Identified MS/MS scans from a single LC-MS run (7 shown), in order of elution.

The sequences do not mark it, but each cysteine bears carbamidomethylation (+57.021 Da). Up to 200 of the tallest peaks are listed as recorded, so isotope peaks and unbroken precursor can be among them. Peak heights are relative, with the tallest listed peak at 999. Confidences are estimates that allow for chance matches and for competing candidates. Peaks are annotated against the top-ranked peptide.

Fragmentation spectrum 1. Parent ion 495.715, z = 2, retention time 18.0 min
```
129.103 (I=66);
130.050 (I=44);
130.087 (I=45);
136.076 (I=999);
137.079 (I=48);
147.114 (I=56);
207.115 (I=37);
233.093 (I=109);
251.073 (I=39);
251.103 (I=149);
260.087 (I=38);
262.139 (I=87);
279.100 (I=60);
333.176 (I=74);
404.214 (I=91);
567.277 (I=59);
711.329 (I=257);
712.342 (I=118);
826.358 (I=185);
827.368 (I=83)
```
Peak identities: y1 +K (147.114); y2 +D (262.139); y3 +A (333.176); y4 +A (404.214); y5 +Y (567.277); y7 +GS (711.329); y8 +D (826.358); b2 +YD (279.100); y1-18 (129.103); y1-17 (130.087); a2 (251.103); int(DGS) (260.087); imm Y (136.076); imm Y M+1 (137.079); y8 M+1 (827.368)
Best hit: YDGSYAADK as its M+1 isotope - 0.99

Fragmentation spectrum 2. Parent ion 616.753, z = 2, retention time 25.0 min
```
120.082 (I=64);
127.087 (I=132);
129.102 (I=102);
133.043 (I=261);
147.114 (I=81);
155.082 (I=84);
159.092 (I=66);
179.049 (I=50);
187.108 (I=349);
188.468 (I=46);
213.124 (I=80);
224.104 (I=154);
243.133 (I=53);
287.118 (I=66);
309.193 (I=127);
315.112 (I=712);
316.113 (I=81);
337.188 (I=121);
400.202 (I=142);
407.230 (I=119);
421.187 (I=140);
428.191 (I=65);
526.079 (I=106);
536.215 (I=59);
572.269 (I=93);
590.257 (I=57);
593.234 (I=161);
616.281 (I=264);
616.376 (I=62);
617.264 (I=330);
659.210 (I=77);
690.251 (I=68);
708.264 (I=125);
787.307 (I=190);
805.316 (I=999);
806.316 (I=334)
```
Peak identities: y1 +K (147.114); y3 +CN (421.187); y4 +N[Deamidated] (536.215); y5 +G (593.234); y6 +D (708.264); y7 +P (805.316); b2 +GP (155.082); b3 +C (315.112); y1-18 (129.102); y6-18 (690.251); y7-18 (787.307); a2 (127.087); a3 (287.118); int(PDGN[Deamidated]CN) (659.210); imm C(cam) (133.043); b3 M+1 (316.113); y7 M+1 (806.316)
Best hit: GPCIPDGN[Deamidated]CNK - 0.90 or GPCIPDGNCN[Deamidated]K - 0.05
The doubt is over which residue is modified.

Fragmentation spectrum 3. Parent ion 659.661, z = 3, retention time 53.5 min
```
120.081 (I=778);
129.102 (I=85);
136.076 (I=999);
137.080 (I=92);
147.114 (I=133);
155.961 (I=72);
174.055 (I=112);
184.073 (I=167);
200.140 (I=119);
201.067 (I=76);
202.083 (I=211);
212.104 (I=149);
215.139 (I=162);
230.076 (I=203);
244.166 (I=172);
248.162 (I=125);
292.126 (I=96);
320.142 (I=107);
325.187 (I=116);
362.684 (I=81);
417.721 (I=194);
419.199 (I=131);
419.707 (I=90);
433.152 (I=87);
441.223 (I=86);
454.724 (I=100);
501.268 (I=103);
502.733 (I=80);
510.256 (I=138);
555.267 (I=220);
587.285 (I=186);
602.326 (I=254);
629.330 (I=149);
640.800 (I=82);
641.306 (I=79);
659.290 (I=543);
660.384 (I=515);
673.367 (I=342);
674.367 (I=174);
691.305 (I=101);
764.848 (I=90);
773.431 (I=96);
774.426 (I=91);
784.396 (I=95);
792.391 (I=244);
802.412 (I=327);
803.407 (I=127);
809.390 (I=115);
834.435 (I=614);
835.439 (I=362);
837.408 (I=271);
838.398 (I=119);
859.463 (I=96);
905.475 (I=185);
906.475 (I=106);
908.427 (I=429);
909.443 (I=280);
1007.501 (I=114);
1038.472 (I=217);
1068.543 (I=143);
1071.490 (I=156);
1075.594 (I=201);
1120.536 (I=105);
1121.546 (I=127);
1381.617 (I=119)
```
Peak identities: y1 +K (147.114); y2 +T (248.162); y4 +FD (510.256); y7 +PNI (834.435); y7^2 (417.721); y8 +A (905.475); y9 +Y (1068.543); b4 (441.223); b5 +N (555.267); b9 (837.408); b9^2 (419.199); b10 +A (908.427); b10^2 (454.724); b11 +Y (1071.490); y1-18 (129.102); y10-18 (1121.546); int(NP) (212.104); int(GAY) (292.126); int(PNI) (325.187); int(PNIFD) (587.285); imm F (120.081); imm Y (136.076); imm Y M+1 (137.080); y7 M+1 (835.439); y8 M+1 (906.475)
Best hit: VFHGNPAGGAYAPNIFDTK as its M+1 isotope - 0.99

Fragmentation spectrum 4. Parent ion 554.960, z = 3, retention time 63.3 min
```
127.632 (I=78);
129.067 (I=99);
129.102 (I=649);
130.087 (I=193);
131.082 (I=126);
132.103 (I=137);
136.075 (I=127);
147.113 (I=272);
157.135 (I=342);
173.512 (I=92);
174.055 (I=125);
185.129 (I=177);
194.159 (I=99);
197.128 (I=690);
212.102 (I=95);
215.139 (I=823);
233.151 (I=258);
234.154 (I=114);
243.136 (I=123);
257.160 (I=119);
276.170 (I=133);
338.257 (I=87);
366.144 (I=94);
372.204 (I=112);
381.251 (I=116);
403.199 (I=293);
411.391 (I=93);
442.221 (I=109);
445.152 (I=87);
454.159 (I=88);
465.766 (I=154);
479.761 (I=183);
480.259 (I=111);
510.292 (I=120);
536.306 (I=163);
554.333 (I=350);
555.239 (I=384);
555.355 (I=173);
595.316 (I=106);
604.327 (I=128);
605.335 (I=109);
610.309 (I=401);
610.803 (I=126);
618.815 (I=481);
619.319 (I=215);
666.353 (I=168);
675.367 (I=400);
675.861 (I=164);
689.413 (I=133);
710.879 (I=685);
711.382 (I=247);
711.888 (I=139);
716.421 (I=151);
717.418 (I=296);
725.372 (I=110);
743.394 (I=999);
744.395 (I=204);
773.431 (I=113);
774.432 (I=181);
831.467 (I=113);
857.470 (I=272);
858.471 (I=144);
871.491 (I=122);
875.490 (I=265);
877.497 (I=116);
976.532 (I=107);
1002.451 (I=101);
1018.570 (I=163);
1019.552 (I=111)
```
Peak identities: y1 +K (147.113); y6 (743.394); y6^2 (372.204); y7 +K (871.491); y8 +F (1018.570); y9^2 +W[Dioxidation] (618.815); y10^2 +L (675.367); y11^2 +A (710.879); b2 +EI (243.136); y1-18 (129.102); y1-17 (130.087); y2-18 (257.160); y6-18 (725.372); y9-17^2 (610.309); y10-18^2 (666.353); a2 (215.139); int(IA-28) (157.135); int(IA) (185.129); int(FK) (276.170); int(W[Dioxidation]F) (366.144); int(ALW[Dioxidation]) (403.199); y9^2 M+1 (619.319); y11^2 M+1 (711.382); y11^2 M+2 (711.888); y6 M+1 (744.395)
Best hit: EIALW[Dioxidation]FKPEELQK - 0.90

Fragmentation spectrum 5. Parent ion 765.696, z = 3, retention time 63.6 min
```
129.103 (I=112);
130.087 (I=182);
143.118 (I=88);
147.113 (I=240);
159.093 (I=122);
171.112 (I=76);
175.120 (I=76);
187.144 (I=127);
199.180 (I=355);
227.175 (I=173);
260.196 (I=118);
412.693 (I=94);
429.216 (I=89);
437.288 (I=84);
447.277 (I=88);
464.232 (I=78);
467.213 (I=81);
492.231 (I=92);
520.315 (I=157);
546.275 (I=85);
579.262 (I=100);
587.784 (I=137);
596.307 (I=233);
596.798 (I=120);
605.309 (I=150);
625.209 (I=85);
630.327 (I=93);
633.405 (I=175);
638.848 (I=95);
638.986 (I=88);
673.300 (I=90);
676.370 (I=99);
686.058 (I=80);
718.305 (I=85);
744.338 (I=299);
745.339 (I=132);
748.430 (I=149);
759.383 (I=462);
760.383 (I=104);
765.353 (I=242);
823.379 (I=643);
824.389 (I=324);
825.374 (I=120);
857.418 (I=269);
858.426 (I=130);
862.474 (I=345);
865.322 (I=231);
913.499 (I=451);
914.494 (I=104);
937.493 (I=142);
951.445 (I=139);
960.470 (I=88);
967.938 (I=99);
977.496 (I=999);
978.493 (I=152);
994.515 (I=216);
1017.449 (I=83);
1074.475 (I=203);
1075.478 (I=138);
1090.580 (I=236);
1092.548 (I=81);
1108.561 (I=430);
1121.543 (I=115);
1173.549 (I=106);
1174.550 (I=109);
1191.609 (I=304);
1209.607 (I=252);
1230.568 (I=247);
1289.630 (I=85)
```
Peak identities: y1 +R (175.120); y4 +AAM[Oxidation] (464.232); y5 +D (579.262); y7 +PF (823.379); y8 +Q (951.445); y10 +GL (1121.543); b6 (673.300); b7 +A (744.338); b8 +I (857.418); b8^2 (429.216); b9 +C (1017.449); b10 +G (1074.475); b11 +V (1173.549); b12 +G (1230.568); y7-64 (759.383); y8-18^2 (467.213); y12-18^2 (630.327); b5-18 (492.231); b7 M+1 (745.339); y7-64 M+1 (760.383); y7 M+1 (824.389); b8 M+1 (858.426); b10 M+1 (1075.478); b11 M+1 (1174.550)
Best hit: HGVTDYAICGVGLQPFDAAM[Oxidation]R as its M+1 isotope - 0.99

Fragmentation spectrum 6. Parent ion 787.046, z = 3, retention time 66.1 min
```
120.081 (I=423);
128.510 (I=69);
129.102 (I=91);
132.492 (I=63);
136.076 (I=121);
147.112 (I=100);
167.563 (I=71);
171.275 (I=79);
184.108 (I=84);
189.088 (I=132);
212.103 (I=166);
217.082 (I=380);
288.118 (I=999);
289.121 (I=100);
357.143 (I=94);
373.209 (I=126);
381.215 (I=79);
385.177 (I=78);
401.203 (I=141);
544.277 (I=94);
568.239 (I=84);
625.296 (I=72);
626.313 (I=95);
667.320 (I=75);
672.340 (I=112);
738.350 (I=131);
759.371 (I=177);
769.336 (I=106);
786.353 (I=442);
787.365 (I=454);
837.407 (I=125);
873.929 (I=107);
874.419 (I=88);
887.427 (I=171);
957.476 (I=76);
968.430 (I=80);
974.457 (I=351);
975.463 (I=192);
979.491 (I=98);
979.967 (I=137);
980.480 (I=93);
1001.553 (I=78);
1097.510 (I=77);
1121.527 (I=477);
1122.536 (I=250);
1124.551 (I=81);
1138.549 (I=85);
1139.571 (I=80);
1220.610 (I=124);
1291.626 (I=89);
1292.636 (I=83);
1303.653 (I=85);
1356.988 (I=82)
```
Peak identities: y1 +K (147.112); y3 +SF (381.215); y4 +Y (544.277); y5 +Q (672.340); y6 +S (759.371); y7 +Q (887.427); y8 +S (974.457); y9 +F (1121.527); y10 +V (1220.610); y11 +A (1291.626); y16^2 (873.929); b2 +SE (217.082); b3 +A (288.118); b4 +I (401.203); b10 (968.430); b12 +VA (1138.549); y1-18 (129.102); a2 (189.088); a4 (373.209); int(PN-28) (184.108); int(PN) (212.103); int(PSGD) (357.143); int(PNPSGD) (568.239); imm F (120.081); imm Y (136.076); b3 M+1 (289.121); y8 M+1 (975.463); y9 M+1 (1122.536); y11 M+1 (1292.636)
Best hit: SEAIPNPSGDVAVFSQSQYSFK as its M+1 isotope - 0.98

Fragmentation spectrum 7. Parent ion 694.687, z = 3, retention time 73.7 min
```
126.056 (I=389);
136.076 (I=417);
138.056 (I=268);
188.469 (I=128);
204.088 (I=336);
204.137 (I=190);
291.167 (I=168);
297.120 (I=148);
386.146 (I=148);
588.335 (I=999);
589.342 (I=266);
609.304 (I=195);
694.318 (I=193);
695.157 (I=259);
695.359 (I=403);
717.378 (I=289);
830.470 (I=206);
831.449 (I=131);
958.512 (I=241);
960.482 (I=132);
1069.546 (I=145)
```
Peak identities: y2 +GK (204.137); y3 +S (291.167); y6 +PSI (588.335); y7 +E (717.378); y8 +L (830.470); y10 +GA (958.512); b9 (960.482); imm Y (136.076); y6 M+1 (589.342)
Best hit: ATLPDLAYDYGALEPSISGK as its M+1 isotope - 0.90

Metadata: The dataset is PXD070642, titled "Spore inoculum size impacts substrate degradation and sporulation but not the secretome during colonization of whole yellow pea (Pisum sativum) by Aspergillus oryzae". Organisms in this study: Lathyrus oleraceus and Aspergillus oryzae RIB40. Aqueous extracts of colonized peas; SDC lysis, TCEP/CAA reduction-alkylation, Lys-C/trypsin digestion, C18 cleanup; nanoLC C18 85 min gradient, Orbitrap Exploris 480 DDA HCD, technical triplicates. Sample details: material: aqueous extract of colonized pea; time: 7 days; medium: whole yellow pea (solid-state fermentation). The protease used was trypsin. Mass spectrometer: Orbitrap Exploris 480.